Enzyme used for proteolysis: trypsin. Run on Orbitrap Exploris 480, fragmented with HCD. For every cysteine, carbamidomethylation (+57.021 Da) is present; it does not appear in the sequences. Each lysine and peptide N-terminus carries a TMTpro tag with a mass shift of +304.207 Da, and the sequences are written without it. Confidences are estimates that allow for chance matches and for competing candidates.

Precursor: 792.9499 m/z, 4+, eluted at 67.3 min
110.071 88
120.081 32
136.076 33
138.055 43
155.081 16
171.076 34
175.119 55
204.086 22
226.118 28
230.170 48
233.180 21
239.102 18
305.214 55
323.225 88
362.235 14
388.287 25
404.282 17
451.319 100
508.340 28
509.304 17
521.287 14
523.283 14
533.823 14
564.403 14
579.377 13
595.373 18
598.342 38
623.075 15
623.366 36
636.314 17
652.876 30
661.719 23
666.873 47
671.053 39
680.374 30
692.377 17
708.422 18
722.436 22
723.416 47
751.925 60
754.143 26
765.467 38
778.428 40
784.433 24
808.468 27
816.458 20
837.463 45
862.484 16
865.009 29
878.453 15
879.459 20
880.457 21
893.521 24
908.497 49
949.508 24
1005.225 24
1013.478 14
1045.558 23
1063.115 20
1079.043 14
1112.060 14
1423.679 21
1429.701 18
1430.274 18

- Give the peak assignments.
  451.319: y1 +K; 623.366: y3 +GD; 722.436: y4 +V; 837.463: y5 +D; 908.497: y6 +A; 1045.558: y7 +H; 523.283: y7++; 692.377: y10++ +PQL; 862.484: y14++; 533.823: b4++; 598.342: b5++ +E; 666.873: b6++ +H; 723.416: b7++ +L; 751.925: b8++ +G; 808.468: b9++ +I; 865.009: b10++ +L; 893.521: b11++ +G; 671.053: b13+++ +PQ; 816.458: b17+++; 110.071: imm H; 305.214: tag ion

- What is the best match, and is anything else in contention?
  KAEEEHLGILGPQLHADVGDK
Conf.: 99%

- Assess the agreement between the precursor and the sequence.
  The m/z calculates to 792.9513, so the error is -1.8 ppm.

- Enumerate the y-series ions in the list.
  y1, y3, y4, y5, y6, y7, y10 and y14.

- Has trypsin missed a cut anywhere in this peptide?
  1, namely after K1.

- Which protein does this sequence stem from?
  Ceruloplasmin (CP, P00450), residues 799 to 819.